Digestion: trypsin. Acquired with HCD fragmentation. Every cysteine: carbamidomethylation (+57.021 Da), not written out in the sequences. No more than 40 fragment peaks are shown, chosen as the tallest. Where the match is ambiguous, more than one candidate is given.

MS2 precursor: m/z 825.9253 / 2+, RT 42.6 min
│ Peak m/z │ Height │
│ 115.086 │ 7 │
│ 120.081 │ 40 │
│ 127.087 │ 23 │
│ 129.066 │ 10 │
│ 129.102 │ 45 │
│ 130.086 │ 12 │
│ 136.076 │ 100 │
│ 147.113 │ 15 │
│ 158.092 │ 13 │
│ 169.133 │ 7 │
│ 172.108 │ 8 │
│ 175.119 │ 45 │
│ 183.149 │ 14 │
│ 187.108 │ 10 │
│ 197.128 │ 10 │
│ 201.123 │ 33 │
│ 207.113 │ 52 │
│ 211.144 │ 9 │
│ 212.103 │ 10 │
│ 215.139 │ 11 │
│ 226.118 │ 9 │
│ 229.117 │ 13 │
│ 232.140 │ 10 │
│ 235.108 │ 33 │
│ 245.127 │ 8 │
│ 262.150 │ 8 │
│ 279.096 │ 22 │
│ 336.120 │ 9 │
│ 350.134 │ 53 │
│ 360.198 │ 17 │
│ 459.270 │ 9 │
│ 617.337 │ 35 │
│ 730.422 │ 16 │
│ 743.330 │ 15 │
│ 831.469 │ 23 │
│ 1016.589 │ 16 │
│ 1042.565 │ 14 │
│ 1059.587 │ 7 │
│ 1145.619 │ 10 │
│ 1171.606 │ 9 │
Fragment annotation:
175.119,y1
232.140,y2
360.198,y4
459.270,y5
617.337,y7
730.422,y8
831.469,y9
1059.587,y11
235.108,b2
350.134,b3
158.092,y1-NH3
1042.565,y11-NH3
1171.606,y12-NH3
207.113,a2
129.066,int GA
197.128,int TI-H2O
201.123,int TV
215.139,int TI
229.117,int DL
279.096,int YD
136.076,imm(Y)
Shortlist: {"AYDLEGK[+43.0058]TIGTVGAGR": 0.80}